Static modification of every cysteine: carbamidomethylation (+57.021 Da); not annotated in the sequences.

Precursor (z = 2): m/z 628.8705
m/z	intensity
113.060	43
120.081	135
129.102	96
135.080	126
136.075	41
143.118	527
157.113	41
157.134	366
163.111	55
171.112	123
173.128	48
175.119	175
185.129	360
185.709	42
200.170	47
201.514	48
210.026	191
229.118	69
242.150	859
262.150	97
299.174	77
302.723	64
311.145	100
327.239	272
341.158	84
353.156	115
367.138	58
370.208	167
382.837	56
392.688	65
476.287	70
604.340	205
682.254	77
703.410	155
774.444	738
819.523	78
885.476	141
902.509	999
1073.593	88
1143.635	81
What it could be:
#1 LAGIQAVQTLSR, probability 0.99
Modified residues: none
Monoisotopic mass: 1255.7248 Da
Precursor error: +1.3 ppm
Matched intensity: 72%
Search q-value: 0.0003
From protein: DEAD/DEAH box helicase-like (Synpcc7942_1065, Q31PC4)
Position in protein: 698-709
Organism: Synechococcus elongatus
Measured neutral mass: 1255.726 Da
Residues the ladder does not order: T9-L10
Peak assignments: 902.509 is y(8); 242.150 is b(3); 774.444 is y(7); 143.118 is int. GI-CO; 157.134 is a(2); 185.129 is b(2); 604.340 is y(5); 175.119 is y(1); 370.208 is int. AGIQ; 703.410 is y(6); 885.476 is y(8)-NH3; 171.112 is int. GI; 262.150 is y(2); 1143.635 is y(11); 299.174 is int. GIQ; 476.287 is y(4)

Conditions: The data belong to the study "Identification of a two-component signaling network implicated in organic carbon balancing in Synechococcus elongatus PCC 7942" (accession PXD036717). Source organism: Synechococcus elongatus PCC 7942 = FACHB-805. Conditions of this sample: strain: PCC 7942; material: cells; genotype: sucrose export strain (CscB-SPS); extract: streptavidin-enriched biotinylated proteins; comparison: RpaA-APEX2 bait versus parent strain without fusion. Peptides were generated by digestion with trypsin. Recorded on Q Exactive. Fragment m/z values are singly charged equivalents where a charge could be assigned, and as recorded otherwise.